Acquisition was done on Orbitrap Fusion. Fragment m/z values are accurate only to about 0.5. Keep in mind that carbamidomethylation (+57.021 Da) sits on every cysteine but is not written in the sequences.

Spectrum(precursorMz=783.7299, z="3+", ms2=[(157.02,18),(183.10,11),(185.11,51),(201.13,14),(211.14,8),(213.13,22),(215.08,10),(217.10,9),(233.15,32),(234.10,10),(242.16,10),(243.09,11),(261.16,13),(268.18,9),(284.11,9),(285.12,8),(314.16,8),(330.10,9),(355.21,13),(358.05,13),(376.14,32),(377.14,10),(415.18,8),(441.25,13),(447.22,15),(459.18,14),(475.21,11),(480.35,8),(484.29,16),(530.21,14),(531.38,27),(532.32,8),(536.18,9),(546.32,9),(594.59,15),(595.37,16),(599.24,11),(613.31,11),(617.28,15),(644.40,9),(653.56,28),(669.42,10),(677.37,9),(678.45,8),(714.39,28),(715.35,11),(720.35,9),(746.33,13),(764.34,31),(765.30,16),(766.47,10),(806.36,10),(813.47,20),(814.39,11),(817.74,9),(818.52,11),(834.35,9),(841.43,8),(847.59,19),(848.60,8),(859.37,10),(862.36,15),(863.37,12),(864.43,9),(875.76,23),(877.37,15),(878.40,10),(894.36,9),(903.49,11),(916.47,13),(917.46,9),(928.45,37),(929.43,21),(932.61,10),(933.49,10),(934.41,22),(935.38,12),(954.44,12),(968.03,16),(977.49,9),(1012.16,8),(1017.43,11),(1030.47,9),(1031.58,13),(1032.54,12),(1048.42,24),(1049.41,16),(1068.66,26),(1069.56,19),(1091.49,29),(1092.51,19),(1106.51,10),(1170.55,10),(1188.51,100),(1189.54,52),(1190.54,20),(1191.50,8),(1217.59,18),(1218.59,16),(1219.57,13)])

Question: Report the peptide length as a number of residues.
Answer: A total of 21 residues.

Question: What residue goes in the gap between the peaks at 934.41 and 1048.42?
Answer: The residue mass of asparagine (N) is 114.04, which matches the gap of 114.01.

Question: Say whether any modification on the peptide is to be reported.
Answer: Modified: yes (a heavy SILAC label on K21).

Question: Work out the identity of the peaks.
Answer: 185.11 = b2, 268.18 = y2, 355.21 = y3, 484.29 = y4, 546.32 = b5 or y9 2+, 599.24 = b6-H2O, 613.31 = y5, 617.28 = b6, 714.39 = y6, 715.35 = y6 isotope, 746.33 = b7-H2O, 764.34 = b7, 765.30 = b7 isotope, 813.47 = y7, 814.39 = y7 isotope, 818.52 = b15 2+, 859.37 = b8-H2O, 877.37 = b8, 878.40 = b8 isotope, 916.47 = b9-H2O, 917.46 = b9-H2O isotope, 928.45 = y8, 929.43 = y8 isotope, 933.49 = b17 2+, 934.41 = b9, 935.38 = b9 isotope, 1030.47 = b10-H2O, 1048.42 = b10, 1049.41 = b10 isotope, 1091.49 = y9, 1092.51 = y9 isotope, 1188.51 = y10, 1189.54 = y10 isotope

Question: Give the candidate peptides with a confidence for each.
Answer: SPPYTAFLGNLPYDVTEESIK[Label:13C(6)15N(2)], probability 99%

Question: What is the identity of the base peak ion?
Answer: Identity of m/z 1188.51: y10 - the last 10 residues (PYDVTEESIK), charge 1+.

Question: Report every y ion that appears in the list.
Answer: y2, y3, y4, y5, y6, y7, y8, y9 and y10.

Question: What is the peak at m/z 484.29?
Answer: m/z 484.29 is identified as y4, representing the last 4 residues (ESIK), charge 1+.

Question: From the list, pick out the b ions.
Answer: b2, b6, b7, b8, b9, b10, b15 and b17.